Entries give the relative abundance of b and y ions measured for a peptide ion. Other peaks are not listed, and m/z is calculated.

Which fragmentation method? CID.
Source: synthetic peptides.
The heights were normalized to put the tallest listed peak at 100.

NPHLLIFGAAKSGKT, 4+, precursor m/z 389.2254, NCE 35
```text
120.066   4 [y1]
153.095   1 [y3^2+]
174.108   1 [y5^3+]
175.085   1 [b3^2+]
196.611   1 [y4^2+]
197.787   1 [y6^3+]
212.103   1 [b2]
221.466   1 [y7^3+]
231.627   1 [b4^2+]
240.473   1 [y8^3+]
248.160   1 [y2]
260.658   1 [y5^2+]
288.169   5 [b5^2+]
289.496   34 [y9^3+]
296.177   1 [y6^2+]
305.182   1 [y3]
327.191   11 [y10^3+]
331.695   3 [y7^2+]
344.711   6 [b6^2+]
349.162   1 [b3]
360.206   24 [y8^2+]
392.214   1 [y4]
402.580   2 [y12^3+]
417.240   1 [b12^3+]
418.245   3 [b7^2+]
433.740   64 [y9^2+]
436.247   1 [b13^3+]
446.756   1 [b8^2+]
448.266   4 [y13^3+]
462.246   5 [b4]
480.617   100 [y14^3+]
490.282   26 [y10^2+]
520.309   1 [y5]
546.824   2 [y11^2+]
575.330   12 [b5]
591.346   1 [y6]
603.366   2 [y12^2+]
625.356   1 [b12^2+]
653.867   1 [b13^2+]
662.383   1 [y7]
688.414   4 [b6]
719.405   1 [y8]
720.422   1 [y14^2+]
835.482   1 [b7]
866.473   1 [y9]
892.504   1 [b8]
1034.578   1 [b10]
```

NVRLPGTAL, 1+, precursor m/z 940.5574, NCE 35
```text
304.187   1 [y3]
370.220   100 [b3]
458.261   98 [y5]
483.304   69 [b4]
571.345   32 [y6]
580.357   2 [b5]
637.378   7 [b6]
727.446   30 [y7]
738.426   11 [b7]
809.463   66 [b8]
826.515   27 [y8]
```

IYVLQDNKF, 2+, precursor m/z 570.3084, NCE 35
```text
166.086   3 [y1]
262.129   1 [y4^2+]
277.155   71 [b2]
294.181   6 [y2]
326.158   1 [y5^2+]
376.223   47 [b3]
382.701   1 [y6^2+]
408.224   11 [y3]
432.235   5 [y7^2+]
487.769   16 [b8^2+]
489.307   17 [b4]
513.766   4 [y8^2+]
523.251   20 [y4]
617.366   21 [b5]
651.310   35 [y5]
732.393   9 [b6]
764.394   65 [y6]
846.436   15 [b7]
863.462   100 [y7]
974.531   21 [b8]
1026.526   8 [y8]
```

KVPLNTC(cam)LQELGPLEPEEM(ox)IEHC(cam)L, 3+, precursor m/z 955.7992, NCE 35
```text
279.621   1 [y4^2+]
292.133   1 [y2]
325.223   1 [b3]
327.203   1 [b6^2+]
336.163   1 [y5^2+]
407.218   1 [b7^2+]
429.191   4 [y3]
438.307   1 [b4]
463.760   1 [b8^2+]
474.202   1 [y7^2+]
527.789   1 [b9^2+]
552.350   1 [b5]
558.234   3 [y4]
587.249   19 [y9^2+]
592.311   2 [b10^2+]
648.853   6 [b11^2+]
651.771   2 [y10^2+]
653.398   1 [b6]
671.318   3 [y5]
677.363   6 [b12^2+]
708.313   1 [y11^2+]
725.890   3 [b13^2+]
756.839   42 [y12^2+]
782.432   14 [b14^2+]
785.350   26 [y13^2+]
813.429   1 [b7]
818.354   3 [y6]
841.892   9 [y14^2+]
846.953   75 [b15^2+]
895.479   2 [b16^2+]
906.413   5 [y15^2+]
926.513   4 [b8]
947.396   2 [y7]
970.442   1 [y16^2+]
1024.522   2 [b18^2+]
1026.984   1 [y17^2+]
1054.571   4 [b9]
1076.439   2 [y8]
1098.040   3 [b19^2+]
1107.000   1 [y18^2+]
1157.524   2 [y19^2+]
1173.491   100 [y9]
1183.614   6 [b10]
1214.545   1 [y20^2+]
1219.103   8 [b21^2+]
1271.087   1 [y21^2+]
1287.633   4 [b22^2+]
1296.698   19 [b11]
1302.534   13 [y10]
1319.614   16 [y22^2+]
1353.719   22 [b12]
1367.648   1 [b23^2+]
1415.618   1 [y11]
1450.772   1 [b13]
1512.671   8 [y12]
1563.856   2 [b14]
1569.692   9 [y13]
1682.776   1 [y14]
1692.899   6 [b15]
1811.819   1 [y15]
1939.878   1 [y16]
```

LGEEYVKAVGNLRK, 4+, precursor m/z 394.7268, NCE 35
```text
139.438   1 [y3^3+]
147.113   1 [y1]
152.111   1 [y2^2+]
171.113   1 [b2]
177.452   1 [y4^3+]
196.459   1 [y5^3+]
208.653   1 [y3^2+]
229.482   2 [y6^3+]
253.161   1 [y7^3+]
265.674   1 [y4^2+]
294.185   1 [y5^2+]
295.859   1 [y8^3+]
300.155   1 [b3]
303.214   1 [y2]
328.882   1 [y9^3+]
343.719   1 [y6^2+]
379.238   1 [y7^2+]
383.236   2 [y10^3+]
416.298   1 [y3]
429.198   1 [b4]
443.285   2 [y8^2+]
445.735   1 [b8^2+]
488.272   100 [y13^3+]
492.819   3 [y9^2+]
495.269   1 [b9^2+]
523.779   1 [b10^2+]
530.341   1 [y4]
574.351   4 [y10^2+]
580.801   1 [b11^2+]
587.362   1 [y5]
592.261   1 [b5]
637.343   1 [b12^2+]
638.872   7 [y11^2+]
686.431   1 [y6]
691.330   1 [b6]
703.394   1 [y12^2+]
715.394   1 [b13^2+]
757.468   1 [y7]
819.425   1 [b7]
885.563   1 [y8]
890.462   1 [b8]
989.530   1 [b9]
```

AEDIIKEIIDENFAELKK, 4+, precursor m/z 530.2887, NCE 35
```text
173.116   16 [y4^3+]
201.087   33 [b2]
245.818   1 [y6^3+]
259.171   1 [y4^2+]
275.208   1 [y2]
294.689   1 [y5^2+]
316.114   15 [b3]
335.692   4 [b6^2+]
365.189   1 [y9^3+]
368.224   2 [y6^2+]
388.292   3 [y3]
400.213   5 [b7^2+]
402.884   14 [y10^3+]
425.245   10 [y7^2+]
429.198   11 [b4]
440.578   9 [y11^3+]
456.755   9 [b8^2+]
483.593   1 [y12^3+]
489.766   20 [y8^2+]
513.297   13 [b9^2+]
517.334   7 [y4]
542.282   11 [b5]
547.280   60 [y9^2+]
570.811   2 [b10^2+]
588.372   9 [y5]
601.680   15 [y15^3+]
603.822   100 [y10^2+]
635.332   3 [b11^2+]
640.023   1 [y16^3+]
658.014   1 [b17^3+]
660.364   23 [y11^2+]
670.377   3 [b6]
683.037   49 [y17^3+]
692.354   4 [b12^2+]
724.885   42 [y12^2+]
735.440   3 [y6]
765.888   3 [b13^2+]
788.933   6 [y13^2+]
799.420   20 [b7]
801.406   2 [b14^2+]
845.475   6 [y14^2+]
849.483   2 [y7]
865.928   1 [b15^2+]
912.504   11 [b8]
978.525   1 [y8]
1025.588   1 [b9]
1093.552   1 [y9]
1140.615   1 [b10]
1269.657   1 [b11]
1383.700   1 [b12]
1530.769   1 [b13]
1730.848   1 [b15]
```

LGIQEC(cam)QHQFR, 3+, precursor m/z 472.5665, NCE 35
```text
171.113   3 [b2]
175.119   1 [y1]
284.197   4 [b3]
294.156   1 [y4^2+]
322.187   1 [y2]
358.185   1 [y5^2+]
412.255   3 [b4]
438.201   7 [y6^2+]
450.246   2 [y3]
483.727   1 [b8^2+]
502.722   18 [y7^2+]
541.298   1 [b5]
547.756   1 [b9^2+]
566.751   51 [y8^2+]
587.305   2 [y4]
621.290   1 [b10^2+]
623.293   38 [y9^2+]
651.804   100 [y10^2+]
701.329   1 [b6]
715.363   1 [y5]
829.387   1 [b7]
875.394   1 [y6]
966.446   1 [b8]
1004.437   1 [y7]
```

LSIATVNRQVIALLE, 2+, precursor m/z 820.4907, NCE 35
```text
261.145   3 [y2]
314.207   1 [b3]
374.229   3 [y3]
385.245   1 [b4]
428.256   1 [b8^2+]
445.266   6 [y4]
471.293   1 [y8^2+]
486.292   1 [b5]
492.285   1 [b9^2+]
541.819   2 [b10^2+]
558.350   4 [y5]
577.848   14 [y10^2+]
585.361   2 [b6]
598.362   6 [b11^2+]
628.372   1 [y11^2+]
633.880   52 [b12^2+]
657.418   1 [y6]
663.891   1 [y12^2+]
690.422   100 [b13^2+]
699.404   1 [b7]
720.433   1 [y13^2+]
746.964   50 [b14^2+]
785.477   1 [y7]
855.505   2 [b8]
941.578   1 [y8]
983.563   2 [b9]
1055.621   2 [y9]
1082.632   14 [b10]
1154.689   1 [y10]
1195.716   20 [b11]
1255.737   1 [y11]
1266.753   16 [b12]
1326.774   1 [y12]
1379.837   9 [b13]
1439.858   1 [y13]
1492.921   1 [b14]
```